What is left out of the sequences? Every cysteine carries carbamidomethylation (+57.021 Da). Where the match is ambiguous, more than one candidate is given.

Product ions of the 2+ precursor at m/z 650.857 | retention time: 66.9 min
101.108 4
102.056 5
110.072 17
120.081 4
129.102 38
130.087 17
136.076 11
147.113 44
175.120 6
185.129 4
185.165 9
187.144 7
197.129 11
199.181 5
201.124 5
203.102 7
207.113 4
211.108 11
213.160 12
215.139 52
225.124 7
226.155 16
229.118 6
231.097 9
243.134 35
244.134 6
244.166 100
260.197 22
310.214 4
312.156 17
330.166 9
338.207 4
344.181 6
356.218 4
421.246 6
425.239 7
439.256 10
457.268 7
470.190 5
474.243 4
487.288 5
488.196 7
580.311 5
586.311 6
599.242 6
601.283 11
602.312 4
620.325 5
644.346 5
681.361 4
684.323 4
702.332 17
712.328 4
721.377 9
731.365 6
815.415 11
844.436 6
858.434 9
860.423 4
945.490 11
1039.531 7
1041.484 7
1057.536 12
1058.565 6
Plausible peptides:
* ELLTLEDKDPK (confidence 99%)
Modifications: none
Chemical formula: C57H97N13O21
Matched intensity: 57%
Bonds covered: 8 of 10
Organism: Caenorhabditis elegans
Precursor neutral mass: 1299.699 Da
Order not shown by the fragments: E1-L2, K8-D9
Peak labels: {"147.11": "y1", "244.17": "y2", "487.29": "y4", "602.31": "y5", "731.37": "y6", "844.44": "y7", "945.49": "y8", "1058.57": "y9", "243.13": "b2", "356.22": "b3", "457.27": "b4", "1057.54": "b9", "129.10": "y1-H2O", "130.09": "y1-NH3", "226.16": "y2-H2O", "225.12": "b2-H2O", "338.21": "b3-H2O", "439.26": "b4-H2O", "1039.53": "b9-H2O", "102.06": "a1", "215.14": "a2", "344.18": "internal-TLE", "488.20": "internal-EDKD", "101.11": "K immonium"}

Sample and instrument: Organisms in this study: Caenorhabditis elegans and Homo sapiens. Proteolysis was carried out with trypsin. Precursors were fragmented using HCD; instrument: Q Exactive HF.